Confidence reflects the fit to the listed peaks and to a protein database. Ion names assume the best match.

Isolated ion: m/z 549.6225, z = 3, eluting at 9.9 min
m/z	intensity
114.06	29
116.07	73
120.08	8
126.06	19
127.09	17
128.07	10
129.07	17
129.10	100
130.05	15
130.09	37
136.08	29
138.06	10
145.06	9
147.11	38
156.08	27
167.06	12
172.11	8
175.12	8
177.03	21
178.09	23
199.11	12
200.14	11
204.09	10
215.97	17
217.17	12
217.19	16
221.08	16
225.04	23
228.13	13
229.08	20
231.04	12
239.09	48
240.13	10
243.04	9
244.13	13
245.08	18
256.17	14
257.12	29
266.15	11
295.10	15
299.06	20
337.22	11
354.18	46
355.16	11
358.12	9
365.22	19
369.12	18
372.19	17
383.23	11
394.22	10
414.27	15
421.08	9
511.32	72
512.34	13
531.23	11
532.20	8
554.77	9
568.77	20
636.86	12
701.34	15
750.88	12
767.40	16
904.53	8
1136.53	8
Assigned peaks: 147.11 y1, 414.27 y4, 511.32 y5, 256.17 y5^2, 904.53 y9, 767.40 y14^2, 114.06 b1, 229.08 b2, 358.12 b3, 1136.53 b10, 568.77 b10^2, 701.34 b13^2, 750.88 b14^2, 129.10 y1-18, 130.09 y1-17, 636.86 y12-17^2, 266.15 int PPA, 365.22 int PPAV, 394.22 int KAGH
Top hit: (+42.01)-ADEQEKKAGHPPAVK [0.99]
Elemental formula: C71H115N21O24; Theoretical neutral mass: 1645.8424 Da; Precursor error: +2.0 ppm; Intensity explained: 38%; Backbone bonds with an ion: 8 of 14; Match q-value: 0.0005; Species: Hermetia illucens; Observed mass: 1645.846 Da

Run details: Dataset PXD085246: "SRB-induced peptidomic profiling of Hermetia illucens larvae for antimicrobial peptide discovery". Derived from Hermetia illucens. The sample: material: whole larvae; time: fifth-instar larvae, 24 h after challenge; treatment: untreated control; extract: 8 M urea lysate, ultrafiltration filtrate (peptides). Digestion protocol: none (no protease). Spectra from Q Exactive HF-X, fragmentation method HCD.